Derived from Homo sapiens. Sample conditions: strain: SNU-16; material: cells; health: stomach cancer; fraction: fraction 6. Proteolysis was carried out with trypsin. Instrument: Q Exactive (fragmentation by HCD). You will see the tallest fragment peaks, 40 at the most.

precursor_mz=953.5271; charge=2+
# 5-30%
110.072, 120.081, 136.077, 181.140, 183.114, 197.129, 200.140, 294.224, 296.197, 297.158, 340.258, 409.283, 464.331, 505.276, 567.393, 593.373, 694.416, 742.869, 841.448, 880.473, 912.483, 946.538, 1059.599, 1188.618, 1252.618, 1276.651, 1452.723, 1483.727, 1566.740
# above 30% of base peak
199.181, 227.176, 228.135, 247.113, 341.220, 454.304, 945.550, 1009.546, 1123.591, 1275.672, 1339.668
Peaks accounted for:
181.140,y1 +R(+6.02)
294.224,y2 +L
464.331,y4 +GL
593.373,y5 +E
694.416,y6 +T
841.448,y7 +M(+15.99)
912.483,y8 +A
1009.546,y9 +P
505.276,y9++
1123.591,y10 +N
1252.618,y11 +E
1339.668,y12 +S
227.176,b2 +LL
340.258,b3 +L
454.304,b4 +N
567.393,b5 +L
945.550,y9-CH4SO
1275.672,y12-CH4SO
880.473,b8-NH3
199.181,a2
200.140,internal LN-CO
228.135,internal LN
341.220,internal LLN
Matches:
#1 LLLNLSENPAM(+15.99)TEGLLR(+6.02), probability 99%
Calculated mass: 1905.0337 Da
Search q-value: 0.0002
From protein: Armadillo repeat-containing protein 10 (ARMC10, Q8N2F6)
Residues: 241-257
Residues whose order the peaks leave open: G14-L15